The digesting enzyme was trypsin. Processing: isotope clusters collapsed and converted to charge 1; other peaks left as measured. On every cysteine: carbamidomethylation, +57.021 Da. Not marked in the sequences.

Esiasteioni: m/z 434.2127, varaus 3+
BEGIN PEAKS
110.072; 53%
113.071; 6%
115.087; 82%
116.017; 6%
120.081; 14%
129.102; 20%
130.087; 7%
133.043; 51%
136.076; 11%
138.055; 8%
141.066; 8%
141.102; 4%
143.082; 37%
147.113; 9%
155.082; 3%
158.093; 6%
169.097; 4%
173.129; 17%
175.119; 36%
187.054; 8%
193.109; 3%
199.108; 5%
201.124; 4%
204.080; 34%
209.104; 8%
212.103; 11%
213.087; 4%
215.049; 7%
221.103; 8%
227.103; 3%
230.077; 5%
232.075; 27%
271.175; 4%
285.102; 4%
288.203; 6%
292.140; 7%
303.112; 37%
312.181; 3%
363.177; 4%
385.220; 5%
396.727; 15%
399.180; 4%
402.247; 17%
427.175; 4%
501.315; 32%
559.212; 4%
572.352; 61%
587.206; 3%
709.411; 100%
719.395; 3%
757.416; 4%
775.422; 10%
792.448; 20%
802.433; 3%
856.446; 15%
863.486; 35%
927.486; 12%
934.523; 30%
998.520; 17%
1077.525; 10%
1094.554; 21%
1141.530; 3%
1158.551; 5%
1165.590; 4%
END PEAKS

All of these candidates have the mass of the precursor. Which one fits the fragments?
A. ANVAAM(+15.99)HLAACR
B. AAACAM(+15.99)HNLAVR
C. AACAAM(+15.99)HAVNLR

Choice C (AACAAM(+15.99)HAVNLR). Counting the matched b and y ions gives 1 for A, 7 for B and 12 for C.

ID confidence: confident
Peak assignments: 110.072 [imm. H]; 115.087 [a_2]; 133.043 [imm. C(cam)]; 143.082 [b_2]; 158.093 [y_1-NH3]; 175.119 [y_1]; 204.080 [internal AC-CO]; 209.104 [internal HA]; 232.075 [internal AC]; 271.175 [y_2-NH3]; 285.102 [b_3-H2O]; 288.203 [y_2]; 303.112 [b_3]; 385.220 [y_3-NH3]; 402.247 [y_3]; 427.175 [b_5-H2O]; 501.315 [y_4]; 572.352 [y_5]; 709.411 [y_6]; 792.448 [y_7-CH4SO]; 856.446 [y_7]; 863.486 [y_8-CH4SO]; 927.486 [y_8]; 934.523 [y_9-CH4SO]; 998.520 [y_9]; 1094.554 [y_10-CH4SO]; 1141.530 [y_10-NH3]; 1158.551 [y_10]; 1165.590 [y_11-CH4SO]